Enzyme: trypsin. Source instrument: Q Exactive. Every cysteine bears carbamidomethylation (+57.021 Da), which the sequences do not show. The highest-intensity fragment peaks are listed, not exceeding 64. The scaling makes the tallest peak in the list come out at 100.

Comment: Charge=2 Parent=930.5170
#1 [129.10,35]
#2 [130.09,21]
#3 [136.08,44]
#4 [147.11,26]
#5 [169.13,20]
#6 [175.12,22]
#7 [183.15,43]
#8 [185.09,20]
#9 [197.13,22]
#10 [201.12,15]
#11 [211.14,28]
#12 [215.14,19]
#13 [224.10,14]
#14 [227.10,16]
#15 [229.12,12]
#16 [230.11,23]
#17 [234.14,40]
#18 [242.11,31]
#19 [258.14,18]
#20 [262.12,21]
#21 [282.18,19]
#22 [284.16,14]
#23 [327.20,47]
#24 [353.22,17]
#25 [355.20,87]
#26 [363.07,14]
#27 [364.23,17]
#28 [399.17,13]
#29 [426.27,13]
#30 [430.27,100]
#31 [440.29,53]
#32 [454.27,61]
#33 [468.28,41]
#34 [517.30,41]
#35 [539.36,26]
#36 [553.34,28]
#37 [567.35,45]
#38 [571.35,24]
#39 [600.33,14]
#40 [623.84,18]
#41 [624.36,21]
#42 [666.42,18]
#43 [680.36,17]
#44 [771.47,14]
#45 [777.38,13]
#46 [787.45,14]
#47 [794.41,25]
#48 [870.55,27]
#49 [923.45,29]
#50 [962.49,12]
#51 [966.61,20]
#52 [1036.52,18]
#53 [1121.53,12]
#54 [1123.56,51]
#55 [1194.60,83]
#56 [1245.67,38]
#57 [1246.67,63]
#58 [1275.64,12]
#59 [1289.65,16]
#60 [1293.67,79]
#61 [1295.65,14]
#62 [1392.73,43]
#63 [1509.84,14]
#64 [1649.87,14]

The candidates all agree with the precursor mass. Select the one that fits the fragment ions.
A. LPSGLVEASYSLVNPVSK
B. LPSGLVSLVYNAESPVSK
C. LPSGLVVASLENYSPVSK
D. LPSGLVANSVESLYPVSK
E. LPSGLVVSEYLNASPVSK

Select C (LPSGLVVASLENYSPVSK). Matches among the b and y ions: 10 for A, 11 for B, 18 for C, 10 for D and 13 for E.

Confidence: 0.90
Fragment matches:
129.10 y1-H2O
130.09 y1-NH3
136.08 immonium Y
147.11 y1
169.13 int. PV-CO
183.15 a2
185.09 int. PS
197.13 int. PV
201.12 int. SL
211.14 b2
224.10 int. PSG-H2O
234.14 y2
242.11 int. PSG
258.14 int. SGL
284.16 int. SPV
327.20 a4
355.20 b4
430.27 y4
440.29 a5
454.27 int. PSGLV
468.28 b5
517.30 y5
539.36 a6
553.34 int. PSGLVV
567.35 b6
666.42 b7
680.36 y6
777.38 y7-NH3
794.41 y7
923.45 y8
1036.52 y9
1123.56 y10
1194.60 y11
1275.64 y12-H2O
1293.67 y12
1392.73 y13
1649.87 y16
Probable second peptide in the scan: LHILPVDSQVESTDTTSVVTVPVSLR, charge 3, m/z 931.51; its peaks: y1 175.12, b3 364.23, y5 571.35, y7 771.47, y8 870.55